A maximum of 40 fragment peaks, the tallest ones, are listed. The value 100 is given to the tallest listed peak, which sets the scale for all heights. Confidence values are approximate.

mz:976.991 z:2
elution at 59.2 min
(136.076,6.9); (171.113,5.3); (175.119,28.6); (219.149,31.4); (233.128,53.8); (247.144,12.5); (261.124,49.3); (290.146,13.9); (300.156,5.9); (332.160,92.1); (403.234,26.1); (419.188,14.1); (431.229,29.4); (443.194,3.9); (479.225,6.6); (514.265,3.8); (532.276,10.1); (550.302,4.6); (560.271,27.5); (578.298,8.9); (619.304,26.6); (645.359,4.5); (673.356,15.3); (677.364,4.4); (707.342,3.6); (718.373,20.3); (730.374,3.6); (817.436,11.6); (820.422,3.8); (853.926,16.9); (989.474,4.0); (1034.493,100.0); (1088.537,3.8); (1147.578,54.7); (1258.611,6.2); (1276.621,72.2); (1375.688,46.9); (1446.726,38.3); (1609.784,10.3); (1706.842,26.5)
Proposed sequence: FVPYAVELGC(cam)VVSIEDR
Conf.: almost certain
Next best: none in contention
Modified residues: carbamidomethylation on C10 | Calculated monoisotopic mass: 1951.9713 Da | Protein's organism: Myxococcus xanthus | Observed mass: 1951.967 Da
Ion assignments:
1034.493	y9
332.160	internal-PYA
1276.621	y11
1147.578	y10
233.128	internal-PY-CO
261.124	internal-PY
1375.688	y12
1446.726	y13
219.149	a2
431.229	internal-VPYA
175.119	y1
560.271	internal-PYAVE
619.304	y5
1706.842	y15
718.373	y6
853.926	y15++
673.356	internal-PYAVEL
419.188	y3
290.146	y2
247.144	b2
817.436	y7
1609.784	y14
532.276	y4
578.298	b5
136.076	imm. Y
1258.611	y11-H2O
300.156	internal-AVE
171.113	internal-AV
550.302	a5
677.364	b6
514.265	y4-H2O

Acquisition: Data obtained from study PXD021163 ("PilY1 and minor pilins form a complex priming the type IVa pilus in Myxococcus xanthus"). The biological material was derived from Myxococcus xanthus DK 1622. Sample details: strain: DK1622 derivative. Proteins were digested with trypsin. MS/MS acquired on Q Exactive.